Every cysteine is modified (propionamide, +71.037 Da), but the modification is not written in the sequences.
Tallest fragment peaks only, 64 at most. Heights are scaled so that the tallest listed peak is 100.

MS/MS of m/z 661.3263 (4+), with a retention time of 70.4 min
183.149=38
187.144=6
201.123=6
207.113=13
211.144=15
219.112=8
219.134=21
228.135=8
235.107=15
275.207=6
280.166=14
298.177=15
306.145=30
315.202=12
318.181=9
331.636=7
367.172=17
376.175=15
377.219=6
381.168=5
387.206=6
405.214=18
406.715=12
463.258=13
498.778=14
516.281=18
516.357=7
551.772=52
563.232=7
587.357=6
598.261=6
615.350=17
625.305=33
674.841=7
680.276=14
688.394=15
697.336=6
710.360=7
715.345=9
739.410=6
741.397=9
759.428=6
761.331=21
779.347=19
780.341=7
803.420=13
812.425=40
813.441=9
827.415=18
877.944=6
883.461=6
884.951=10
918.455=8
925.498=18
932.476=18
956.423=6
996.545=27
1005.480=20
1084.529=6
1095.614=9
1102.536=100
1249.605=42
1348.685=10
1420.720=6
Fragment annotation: 1102.536 is y10+, 551.772 is y10++, 1249.605 is y11+, 183.149 is internal PI-CO, 625.305 is y11++, 306.145 is internal SFA, 761.331 is b8-H2O+, 1005.480 is y9+, 779.347 is b8+, 932.476 is y17++, 516.281 is internal PISFA, 827.415 is y15++, 405.214 is internal SFAV, 615.350 is internal PISFAV, 298.177 is internal TVP, 688.394 is y6+, 235.107 is internal SF, 211.144 is internal PI, 280.166 is internal TVP-H2O, 680.276 is b7+, 207.113 is internal SF-CO, 803.420 is y7+, 1348.685 is y12+, 318.181 is internal FAV, 715.345 is b8-CH4SO+, 918.455 is y8+, 219.112 is internal FA, 228.135 is b3+, 674.841 is y12++, 710.360 is y13++, 516.357 is y4+, 201.123 is internal TV, 1084.529 is y10-H2O+, 275.207 is y2+
Likeliest peptide: GLGM(+15.99)GM(+15.99)TVPISFAVFPSDDGDLQKK
Probability: 99%
Modifications: oxidation on M4 and oxidation on M6; Formula: C116H184N28O38S2; Calculated mass: 2641.2768 Da; Bond coverage: 14 of 24; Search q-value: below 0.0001; Order taken from the database: G1-G3, M4-T7, P9-I10, S11-F12, G20-D21, L22-Q23
Likely interfering peptide: GGRVEIEAIAVQGPLTTASL [z=3] - 219.134 is y2+, 759.428 is y8+, 812.425 is b8+, 996.545 is b10+, 1095.614 is b11+

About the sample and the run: The sample comes from Bos taurus. Sample details: strain: German Holstein; material: kidney cortex and medulla; medium: total mixed ration, 15% crude protein. The peptides come from proteins digested with trypsin. Data were collected on Q Exactive HF.